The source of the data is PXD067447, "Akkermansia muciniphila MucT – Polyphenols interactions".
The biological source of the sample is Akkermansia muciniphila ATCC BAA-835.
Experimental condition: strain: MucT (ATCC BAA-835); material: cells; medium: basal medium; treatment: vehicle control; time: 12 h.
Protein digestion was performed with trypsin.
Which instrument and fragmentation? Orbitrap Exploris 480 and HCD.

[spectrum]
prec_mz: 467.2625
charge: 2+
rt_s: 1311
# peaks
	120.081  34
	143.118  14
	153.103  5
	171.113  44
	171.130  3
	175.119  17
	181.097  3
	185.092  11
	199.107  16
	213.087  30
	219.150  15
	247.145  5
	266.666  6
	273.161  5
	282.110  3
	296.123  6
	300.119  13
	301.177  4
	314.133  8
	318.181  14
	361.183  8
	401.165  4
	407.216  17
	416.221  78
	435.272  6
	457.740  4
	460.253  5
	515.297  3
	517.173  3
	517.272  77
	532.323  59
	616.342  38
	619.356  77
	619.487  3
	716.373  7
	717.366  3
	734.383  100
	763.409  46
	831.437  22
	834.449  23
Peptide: VAFVGVGER [confident, 99%]
Modifications: none; Formula: C42H68N12O12; Calculated monoisotopic mass: 932.5080 Da; Error: +2.7 ppm; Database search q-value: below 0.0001; Source protein: Glycosyl hydrolase family 109 protein 1 (Amuc_0017, B2UL75); Location: 77-85; Observed mass: 932.510 Da
What each peak is:
immonium F	120.081
a2	143.118
b2-H2O	153.103
b2	171.113
y1	175.119
b3	318.181
y3	361.183
y4	460.253
y5	517.272
y6	616.342
y7	763.409
y8	834.449
Probably co-isolated: TPDSPFIR (2+, m/z 466.75): b2 199.107, b3 314.133, b4 401.165, y3 435.272, y4 532.323, y5 619.356, y6 734.383, y7 831.437